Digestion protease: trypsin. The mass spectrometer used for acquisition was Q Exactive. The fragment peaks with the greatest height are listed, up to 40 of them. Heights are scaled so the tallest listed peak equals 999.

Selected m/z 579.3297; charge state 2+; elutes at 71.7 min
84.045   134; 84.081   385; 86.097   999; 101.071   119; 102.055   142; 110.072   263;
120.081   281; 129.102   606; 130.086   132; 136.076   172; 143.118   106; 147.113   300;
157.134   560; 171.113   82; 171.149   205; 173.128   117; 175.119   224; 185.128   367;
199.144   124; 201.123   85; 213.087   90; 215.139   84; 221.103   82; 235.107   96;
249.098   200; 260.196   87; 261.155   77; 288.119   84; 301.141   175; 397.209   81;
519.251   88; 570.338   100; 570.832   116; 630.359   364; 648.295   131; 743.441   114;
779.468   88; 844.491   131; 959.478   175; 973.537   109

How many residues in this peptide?
The peptide is 11 residues long.

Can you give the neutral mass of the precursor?
The m/z less the proton mass (1.00728), all multiplied by 2, is 1156.645 Da.

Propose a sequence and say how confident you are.
ALETIGANLQK
Confidence: 98%
Other candidates: n/a

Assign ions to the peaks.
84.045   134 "immonium E-18"; 84.081   385 "immonium K-17"; 86.097   999 "immonium L/I"; 101.071   119 "immonium Q"; 102.055   142 "immonium E"; 110.072   263 "unknown";
120.081   281 "unknown"; 129.102   606 "y1-18"; 130.086   132 "y1-17"; 136.076   172 "unknown"; 143.118   106 "int(IG-28)"; 147.113   300 "y1";
157.134   560 "a2"; 171.113   82 "int(IG)"; 171.149   205 "unknown"; 173.128   117 "unknown"; 175.119   224 "unknown"; 185.128   367 "b2";
199.144   124 "unknown"; 201.123   85 "unknown"; 213.087   90 "unknown"; 215.139   84 "int(TI)"; 221.103   82 "unknown"; 235.107   96 "unknown";
249.098   200 "unknown"; 260.196   87 "unknown"; 261.155   77 "unknown"; 288.119   84 "unknown"; 301.141   175 "unknown"; 397.209   81 "b4-18";
519.251   88 "unknown"; 570.338   100 "unknown"; 570.832   116 "unknown"; 630.359   364 "y6"; 648.295   131 "unknown"; 743.441   114 "y7";
779.468   88 "unknown"; 844.491   131 "y8"; 959.478   175 "unknown"; 973.537   109 "y9"

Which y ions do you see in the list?
y1, y6, y7, y8 and y9.